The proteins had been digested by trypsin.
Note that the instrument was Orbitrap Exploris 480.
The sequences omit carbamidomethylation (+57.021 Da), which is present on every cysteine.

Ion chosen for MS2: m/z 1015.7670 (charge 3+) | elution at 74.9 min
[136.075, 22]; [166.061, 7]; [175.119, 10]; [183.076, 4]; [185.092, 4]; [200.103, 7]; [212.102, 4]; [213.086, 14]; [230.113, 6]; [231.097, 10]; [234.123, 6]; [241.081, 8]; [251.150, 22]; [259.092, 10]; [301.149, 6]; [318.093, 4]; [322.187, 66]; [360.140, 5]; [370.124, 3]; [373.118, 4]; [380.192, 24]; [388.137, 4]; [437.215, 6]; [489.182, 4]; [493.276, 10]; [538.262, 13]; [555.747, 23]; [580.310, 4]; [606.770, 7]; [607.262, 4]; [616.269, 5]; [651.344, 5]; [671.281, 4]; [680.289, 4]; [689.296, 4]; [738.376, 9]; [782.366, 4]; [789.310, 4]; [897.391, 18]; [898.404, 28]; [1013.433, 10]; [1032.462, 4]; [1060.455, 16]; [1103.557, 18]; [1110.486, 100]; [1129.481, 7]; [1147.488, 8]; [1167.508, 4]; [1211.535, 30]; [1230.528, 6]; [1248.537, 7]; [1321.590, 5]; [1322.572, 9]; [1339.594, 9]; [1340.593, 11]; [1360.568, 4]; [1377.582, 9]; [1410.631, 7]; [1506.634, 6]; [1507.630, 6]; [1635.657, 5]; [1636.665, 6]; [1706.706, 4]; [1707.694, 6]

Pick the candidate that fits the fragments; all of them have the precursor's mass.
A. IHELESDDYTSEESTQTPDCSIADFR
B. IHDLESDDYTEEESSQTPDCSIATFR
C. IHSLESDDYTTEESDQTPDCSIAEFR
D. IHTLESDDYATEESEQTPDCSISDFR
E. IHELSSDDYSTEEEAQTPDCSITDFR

Which one? E, IHELSSDDYSTEEEAQTPDCSITDFR. Matched b and y ions per candidate: 8 for A, 3 for B, 7 for C, 4 for D and 27 for E.

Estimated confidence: confident, 99%
Peak identities: 175.119 (y1) | 322.187 (y2) | 437.215 (y3) | 538.262 (y4) | 651.344 (y5) | 738.376 (y6) | 898.404 (y7) | 1013.433 (y8) | 1110.486 (y9) | 555.747 (y9^2) | 1211.535 (y10) | 1339.594 (y11) | 1410.631 (y12) | 251.150 (b2) | 380.192 (b3) | 493.276 (b4) | 580.310 (b5) | 782.366 (b7) | 897.391 (b8) | 1060.455 (b9) | 1147.488 (b10) | 1248.537 (b11) | 1377.582 (b12) | 689.296 (b12^2) | 1506.634 (b13) | 1635.657 (b14) | 1706.706 (b15) | 1321.590 (y11-18) | 1322.572 (y11-17) | 1129.481 (b10-18) | 1230.528 (b11-18) | 680.289 (b12-18^2) | 1032.462 (a9) | 185.092 (int. PD-28) | 200.103 (int. AQ) | 212.102 (int. QT-18) | 213.086 (int. PD) | 230.113 (int. QT) | 231.097 (int. TE) | 241.081 (int. EE-18) | 259.092 (int. EE) | 301.149 (int. AQT) | 318.093 (int. SDD) | 360.140 (int. TEE) | 370.124 (int. EEE-18) | 373.118 (int. PDC) | 388.137 (int. EEE) | 489.182 (int. TEEE) | 136.075 (imm(Y)) | 1340.593 (y11 iso1) | 1507.630 (b13 iso1) | 1636.665 (b14 iso1)